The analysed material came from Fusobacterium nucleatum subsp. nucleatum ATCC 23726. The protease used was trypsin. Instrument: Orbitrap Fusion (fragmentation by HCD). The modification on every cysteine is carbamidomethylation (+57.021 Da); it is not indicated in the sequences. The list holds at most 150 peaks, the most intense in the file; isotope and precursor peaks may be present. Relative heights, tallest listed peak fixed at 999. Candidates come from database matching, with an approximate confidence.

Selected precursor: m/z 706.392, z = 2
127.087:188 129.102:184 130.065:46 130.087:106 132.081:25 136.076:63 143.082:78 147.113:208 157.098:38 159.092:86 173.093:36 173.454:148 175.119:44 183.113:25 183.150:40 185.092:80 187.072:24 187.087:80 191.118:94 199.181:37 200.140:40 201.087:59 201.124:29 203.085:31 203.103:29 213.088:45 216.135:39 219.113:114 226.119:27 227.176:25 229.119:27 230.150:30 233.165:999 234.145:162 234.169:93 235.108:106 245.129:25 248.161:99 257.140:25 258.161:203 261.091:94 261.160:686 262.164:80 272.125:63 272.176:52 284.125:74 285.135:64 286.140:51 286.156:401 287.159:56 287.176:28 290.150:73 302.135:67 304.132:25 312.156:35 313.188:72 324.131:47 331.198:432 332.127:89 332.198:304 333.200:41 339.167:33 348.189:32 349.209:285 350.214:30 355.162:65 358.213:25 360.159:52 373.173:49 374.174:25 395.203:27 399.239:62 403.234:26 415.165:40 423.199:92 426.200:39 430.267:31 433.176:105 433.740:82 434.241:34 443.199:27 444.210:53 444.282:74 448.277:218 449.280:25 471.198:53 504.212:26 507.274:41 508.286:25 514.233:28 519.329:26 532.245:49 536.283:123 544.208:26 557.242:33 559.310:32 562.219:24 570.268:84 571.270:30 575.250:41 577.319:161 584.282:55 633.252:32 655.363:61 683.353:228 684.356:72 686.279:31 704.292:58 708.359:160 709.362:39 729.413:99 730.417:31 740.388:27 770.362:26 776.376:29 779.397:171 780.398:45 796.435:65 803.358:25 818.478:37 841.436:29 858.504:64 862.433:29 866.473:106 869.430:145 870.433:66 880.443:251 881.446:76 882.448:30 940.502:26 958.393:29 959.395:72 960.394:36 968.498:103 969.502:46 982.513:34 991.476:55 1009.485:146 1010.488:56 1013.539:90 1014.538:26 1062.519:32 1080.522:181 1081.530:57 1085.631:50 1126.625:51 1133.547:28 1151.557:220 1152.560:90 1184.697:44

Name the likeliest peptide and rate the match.
VWIFHGEVLPSK (0.99)

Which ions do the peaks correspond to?
129.102 -> y1-18, 130.087 -> y1-17, 147.113 -> y1, 159.092 -> imm W, 216.135 -> y2-18, 234.145 -> y2, 258.161 -> a2, 286.140 -> int(GEV), 286.156 -> b2, 287.159 -> b2+i, 313.188 -> y3-18, 324.131 -> int(HGE), 331.198 -> y3, 399.239 -> b3, 423.199 -> int(HGEV), 433.740 -> y8(2+), 434.241 -> y8(2+)+i, 444.282 -> y4, 471.198 -> int(FHGE), 507.274 -> y9(2+), 655.363 -> y6-17, 729.413 -> y7, 730.417 -> y7+i, 740.388 -> b6, 841.436 -> a7, 866.473 -> y8, 869.430 -> b7, 870.433 -> b7+i, 940.502 -> a8, 968.498 -> b8, 969.502 -> b8+i, 1013.539 -> y9, 1014.538 -> y9+i, 1126.625 -> y10
Probable co-eluting peptide: LFAAETAMEVTTK, charge 2, m/z 706.36; its peaks: 248.161 -> y2, 261.160 -> b2, 332.198 -> b3, 349.209 -> y3, 403.234 -> b4, 448.277 -> y4, 577.319 -> y5, 708.359 -> y6, 779.397 -> y7, 880.443 -> y8, 1009.485 -> y9, 1080.522 -> y10, 1151.557 -> y11